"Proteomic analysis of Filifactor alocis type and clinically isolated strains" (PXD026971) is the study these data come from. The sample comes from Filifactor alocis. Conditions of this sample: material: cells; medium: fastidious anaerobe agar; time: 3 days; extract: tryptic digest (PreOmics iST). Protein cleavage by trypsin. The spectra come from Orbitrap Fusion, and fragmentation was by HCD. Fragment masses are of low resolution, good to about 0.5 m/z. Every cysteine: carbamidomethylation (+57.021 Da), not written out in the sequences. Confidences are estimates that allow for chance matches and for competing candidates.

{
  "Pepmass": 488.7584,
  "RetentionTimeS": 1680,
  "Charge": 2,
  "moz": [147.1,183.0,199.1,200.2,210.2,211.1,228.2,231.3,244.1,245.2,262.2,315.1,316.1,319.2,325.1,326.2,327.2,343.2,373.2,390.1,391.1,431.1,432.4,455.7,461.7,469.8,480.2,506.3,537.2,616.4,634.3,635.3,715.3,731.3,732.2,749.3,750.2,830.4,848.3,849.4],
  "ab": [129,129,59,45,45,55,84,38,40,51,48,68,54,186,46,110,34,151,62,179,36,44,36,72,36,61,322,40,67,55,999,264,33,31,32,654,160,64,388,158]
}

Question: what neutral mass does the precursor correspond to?
975.502 Da. Working: subtract the proton mass 1.00728 from the m/z, then multiply by 2.

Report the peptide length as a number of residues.
It contains 9 residues.

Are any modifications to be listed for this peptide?
No, there is none to report.

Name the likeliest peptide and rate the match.
KVDPFAGDK [secure]

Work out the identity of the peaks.
y1 (147.1) | y2 (262.2) | y3 (319.2) | y4 (390.1) | y5 (537.2) | y6 (634.3) | y7 (749.3) | y8 (848.3) | b2 (228.2) | b3 (343.2) | b7 (715.3) | y2-H2O (244.1) | y4-NH3 (373.2) | y6-H2O (616.4) | y7-H2O (731.3) | y7-NH3 (732.2) | b2-H2O (210.2) | b2-NH3 (211.1) | b3-H2O (325.1) | b3-NH3 (326.2) | y4 isotope (391.1) | y6 isotope (635.3) | y7 isotope (750.2) | y8 isotope (849.4)

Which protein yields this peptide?
Small ribosomal subunit protein bS18 (rpsR, D6GSZ9), residues 13 to 21.

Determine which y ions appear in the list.
y1, y2, y3, y4, y5, y6, y7 and y8.